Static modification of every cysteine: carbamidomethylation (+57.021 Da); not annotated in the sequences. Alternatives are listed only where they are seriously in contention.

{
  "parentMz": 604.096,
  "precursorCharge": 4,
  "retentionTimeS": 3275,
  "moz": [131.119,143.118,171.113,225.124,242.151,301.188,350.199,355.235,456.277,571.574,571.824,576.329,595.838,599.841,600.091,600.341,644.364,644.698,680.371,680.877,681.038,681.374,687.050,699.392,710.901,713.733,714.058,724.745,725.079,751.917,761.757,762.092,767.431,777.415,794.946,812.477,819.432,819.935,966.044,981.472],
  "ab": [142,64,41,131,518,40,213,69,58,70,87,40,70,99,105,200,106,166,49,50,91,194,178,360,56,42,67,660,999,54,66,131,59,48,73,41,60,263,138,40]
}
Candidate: LQLQSAAITKYVADVLPGKNQR
Certainty: fairly confident, 90%
Modifications: none; Bonds covered: 9 of 21; Protein: B box and SPRY domain-containing protein (BSPRY, Q5W0U4); Position in protein: 77-98
Assignments: {"int(VA-CO)": 143.118, "int(VA)": 171.113, "b2-NH3": 225.124, "b2": 242.151, "y6++": 350.199, "b3": 355.235, "y8++": 456.277, "parent-NH3++++": 599.841, "parent-NH3++++ M+1": 600.091, "b11-H2O++": 600.341, "y18+++": 644.364, "y18+++ M+1": 644.698, "y12++": 680.371, "y12++ M+1": 680.877, "y19+++": 687.050, "y6": 699.392, "y20+++": 724.745, "y20+++ M+1": 725.079, "b14++": 751.917, "y21+++": 767.431, "y14++": 794.946, "y7": 812.477, "y18++": 966.044}

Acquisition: Source species: Homo sapiens. The enzyme used for digestion was trypsin. The method of fragmentation was HCD.